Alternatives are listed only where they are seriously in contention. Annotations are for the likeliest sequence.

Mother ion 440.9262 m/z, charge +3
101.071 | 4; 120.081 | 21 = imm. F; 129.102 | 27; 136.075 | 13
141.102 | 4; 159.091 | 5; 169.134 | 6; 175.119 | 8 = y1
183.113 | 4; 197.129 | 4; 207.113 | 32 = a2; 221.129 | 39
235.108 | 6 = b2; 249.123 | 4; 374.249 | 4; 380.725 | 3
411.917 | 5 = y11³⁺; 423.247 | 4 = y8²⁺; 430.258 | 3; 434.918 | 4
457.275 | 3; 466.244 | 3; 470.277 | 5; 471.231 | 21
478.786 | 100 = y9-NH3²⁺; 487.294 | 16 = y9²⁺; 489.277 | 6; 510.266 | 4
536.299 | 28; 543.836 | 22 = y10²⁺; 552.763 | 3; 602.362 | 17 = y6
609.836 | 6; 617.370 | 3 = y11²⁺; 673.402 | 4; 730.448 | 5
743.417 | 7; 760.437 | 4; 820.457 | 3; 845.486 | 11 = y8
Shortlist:
1. SFLKDKGGSLLR (prob. 0.99)
PTMs: none; Theoretical neutral mass: 1319.7561 Da; Matched intensity: 52%; Cleavages seen: 6 of 11; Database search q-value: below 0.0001; Protein match: Uncharacterized protein (Amuc_1908, B2UNK6); Residues: 279-290

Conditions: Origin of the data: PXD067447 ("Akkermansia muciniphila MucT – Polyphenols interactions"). Derived from Akkermansia muciniphila ATCC BAA-835. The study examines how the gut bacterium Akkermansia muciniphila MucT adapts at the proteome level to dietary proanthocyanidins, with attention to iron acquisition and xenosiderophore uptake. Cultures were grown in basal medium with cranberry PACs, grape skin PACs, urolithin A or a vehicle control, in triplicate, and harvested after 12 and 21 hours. Recorded for this sample: strain: MucT (ATCC BAA-835); material: cells; medium: basal medium; treatment: vehicle control; time: 12 h. For digestion, trypsin was used. The spectra come from Orbitrap Exploris 480, and fragmentation was by HCD.